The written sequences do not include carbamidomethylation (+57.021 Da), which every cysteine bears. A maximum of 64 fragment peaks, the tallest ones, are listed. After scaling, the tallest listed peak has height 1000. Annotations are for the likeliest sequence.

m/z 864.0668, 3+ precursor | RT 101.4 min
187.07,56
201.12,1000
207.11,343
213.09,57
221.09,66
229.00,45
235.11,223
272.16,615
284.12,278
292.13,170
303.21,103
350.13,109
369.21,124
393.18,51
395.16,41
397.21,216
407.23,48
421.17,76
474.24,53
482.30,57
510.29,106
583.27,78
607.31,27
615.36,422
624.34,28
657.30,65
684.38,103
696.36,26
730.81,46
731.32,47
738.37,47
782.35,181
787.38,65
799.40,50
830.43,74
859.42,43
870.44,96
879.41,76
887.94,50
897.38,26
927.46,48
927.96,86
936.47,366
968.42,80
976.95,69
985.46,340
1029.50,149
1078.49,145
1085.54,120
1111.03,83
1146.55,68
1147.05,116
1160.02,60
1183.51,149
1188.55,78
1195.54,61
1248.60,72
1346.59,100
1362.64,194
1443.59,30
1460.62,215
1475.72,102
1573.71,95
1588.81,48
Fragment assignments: 303.21 is y2, 615.36 is y5, 782.35 is y6, 897.38 is y7, 968.42 is y8, 1183.51 is y10, 1346.59 is y11, 1460.62 is y12, 730.81 is y12^2+, 1573.71 is y13, 879.41 is y15^2+, 985.46 is y17^2+, 1078.49 is y19^2+, 1160.02 is y20^2+, 1195.54 is y21^2+, 201.12 is b2, 272.16 is b3, 684.38 is y6-98, 799.40 is y7-98, 870.44 is y8-98, 1085.54 is y10-98, 1248.60 is y11-98, 1362.64 is y12-98, 1443.59 is y12-17, 1475.72 is y13-98, 738.37 is y13-98^2+, 1588.81 is y14-98, 830.43 is y15-98^2+, 887.94 is y16-98^2+, 936.47 is y17-98^2+, 976.95 is y17-17^2+, 1029.50 is y19-98^2+, 1111.03 is y20-98^2+, 1146.55 is y21-98^2+, 474.24 is b5-18, 187.07 is internal GE, 207.11 is internal AY-28, 213.09 is internal PD, 221.09 is internal YG, 235.11 is internal AY, 284.12 is internal GEP, 292.13 is internal AYG, 350.13 is internal YGE, 397.21 is internal PDAL, 421.17 is internal AYGE, 510.29 is internal PDALI, 624.34 is internal PDALIN, 1147.05 is y21-98^2+ iso1
Call: SIAYGEPDALINYSQADS[Phospho]PSQKR
Reliability: confident, 99%
Alternative assignments: n/a
Formula: C108H169N30O42P; Share of listed intensity explained: 89%; Precursor neutral mass: 2589.179 Da

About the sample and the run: The sample under study is from Caenorhabditis elegans. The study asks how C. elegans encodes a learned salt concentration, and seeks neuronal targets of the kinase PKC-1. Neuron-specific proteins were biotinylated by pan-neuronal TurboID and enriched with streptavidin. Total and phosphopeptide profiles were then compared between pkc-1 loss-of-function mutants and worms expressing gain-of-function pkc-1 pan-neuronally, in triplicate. Experimental condition: material: whole animals, neuronal proteins labelled by TurboID; genotype: pan-neuronal pkc-1(A160E) gain of function; pan-neuronal TurboID; time: young adult; extract: streptavidin-enriched proteins, phosphopeptides. Proteins were subjected to digestion with trypsin. Instrument: Q Exactive HF; fragmentation: HCD.